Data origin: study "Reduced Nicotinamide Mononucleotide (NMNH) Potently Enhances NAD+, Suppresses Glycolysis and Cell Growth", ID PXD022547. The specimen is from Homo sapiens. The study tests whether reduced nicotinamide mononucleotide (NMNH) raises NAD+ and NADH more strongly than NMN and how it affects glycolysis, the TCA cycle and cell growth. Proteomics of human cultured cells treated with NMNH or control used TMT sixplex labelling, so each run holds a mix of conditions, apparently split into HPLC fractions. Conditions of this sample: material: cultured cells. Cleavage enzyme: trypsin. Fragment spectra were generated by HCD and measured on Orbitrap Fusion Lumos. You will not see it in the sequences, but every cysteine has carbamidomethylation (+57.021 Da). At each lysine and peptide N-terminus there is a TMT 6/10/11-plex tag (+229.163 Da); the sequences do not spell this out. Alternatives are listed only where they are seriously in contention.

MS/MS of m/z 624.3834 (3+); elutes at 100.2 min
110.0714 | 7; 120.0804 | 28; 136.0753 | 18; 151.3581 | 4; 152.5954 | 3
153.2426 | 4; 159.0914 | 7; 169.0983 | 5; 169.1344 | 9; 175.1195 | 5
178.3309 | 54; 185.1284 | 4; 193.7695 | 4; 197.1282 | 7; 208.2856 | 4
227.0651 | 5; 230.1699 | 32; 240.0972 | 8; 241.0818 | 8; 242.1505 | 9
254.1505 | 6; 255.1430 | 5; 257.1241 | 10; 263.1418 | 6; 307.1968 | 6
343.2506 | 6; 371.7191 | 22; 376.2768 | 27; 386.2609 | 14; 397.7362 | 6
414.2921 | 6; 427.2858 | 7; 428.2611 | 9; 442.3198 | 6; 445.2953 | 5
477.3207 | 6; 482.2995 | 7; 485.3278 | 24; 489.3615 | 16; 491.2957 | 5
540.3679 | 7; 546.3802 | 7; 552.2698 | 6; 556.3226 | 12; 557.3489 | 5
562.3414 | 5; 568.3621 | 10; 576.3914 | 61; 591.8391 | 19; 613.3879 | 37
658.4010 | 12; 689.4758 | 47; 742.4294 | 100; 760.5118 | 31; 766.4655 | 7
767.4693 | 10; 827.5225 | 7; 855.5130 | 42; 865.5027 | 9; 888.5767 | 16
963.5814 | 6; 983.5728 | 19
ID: GVVQELQQAISKL, probability 99%
Chemical formula: C78[13C]8H149N19[15N]2O24 | Mass error: -0.5 ppm | Protein: Elongation factor 1-delta (EEF1D, P29692) | Location: 96-108 | Residues the ladder does not order: G1-V2, K12-L13
Annotated peaks: int AI = 185.13 | whole tag = 230.17 | int LQ = 242.15 | int QQ = 257.12 | b2+ = 386.26 | int SK-H2O = 427.29 | int SK = 445.30 | b3+ = 485.33 | y2+ = 489.36 | y3+ = 576.39 | b4+ = 613.39 | y4+ = 689.48 | b5+ = 742.43 | y5+ = 760.51 | a6+ = 827.52 | b6+ = 855.51 | y6+ = 888.58 | b7+ = 983.57